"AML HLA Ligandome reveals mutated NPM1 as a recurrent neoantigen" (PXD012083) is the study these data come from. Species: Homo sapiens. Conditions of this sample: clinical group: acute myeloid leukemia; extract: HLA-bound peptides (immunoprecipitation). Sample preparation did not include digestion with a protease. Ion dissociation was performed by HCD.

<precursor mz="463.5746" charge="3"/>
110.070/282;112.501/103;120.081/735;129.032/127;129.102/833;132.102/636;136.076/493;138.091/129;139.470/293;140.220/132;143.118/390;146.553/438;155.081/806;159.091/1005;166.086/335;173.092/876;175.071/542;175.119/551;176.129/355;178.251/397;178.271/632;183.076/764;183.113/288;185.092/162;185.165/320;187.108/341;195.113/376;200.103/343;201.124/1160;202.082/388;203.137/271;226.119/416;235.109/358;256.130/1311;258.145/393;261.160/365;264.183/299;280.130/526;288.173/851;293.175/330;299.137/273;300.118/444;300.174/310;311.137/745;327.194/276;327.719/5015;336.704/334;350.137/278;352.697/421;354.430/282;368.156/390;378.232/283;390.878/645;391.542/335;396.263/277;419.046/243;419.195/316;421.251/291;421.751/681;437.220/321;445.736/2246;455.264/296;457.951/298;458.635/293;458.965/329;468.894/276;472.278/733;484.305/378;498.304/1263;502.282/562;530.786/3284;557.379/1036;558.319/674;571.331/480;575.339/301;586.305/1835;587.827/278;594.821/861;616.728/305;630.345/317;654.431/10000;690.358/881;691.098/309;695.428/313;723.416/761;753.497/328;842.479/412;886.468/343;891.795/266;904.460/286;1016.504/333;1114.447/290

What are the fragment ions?
120.081,immonium F
159.091,immonium W
173.092,a2
175.119,y1
183.076,b2-H2O
288.173,y4^2
311.137,b3-H2O
352.697,y5^2
368.156,b4-H2O
437.220,y6-NH3^2
445.736,y6^2
502.282,y7^2
530.786,y8^2
558.319,y4-NH3
575.339,y4
586.305,y9-NH3^2
594.821,y9^2
630.345,y10^2

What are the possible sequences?
EAQGIWEPFRR
Confidence: 99%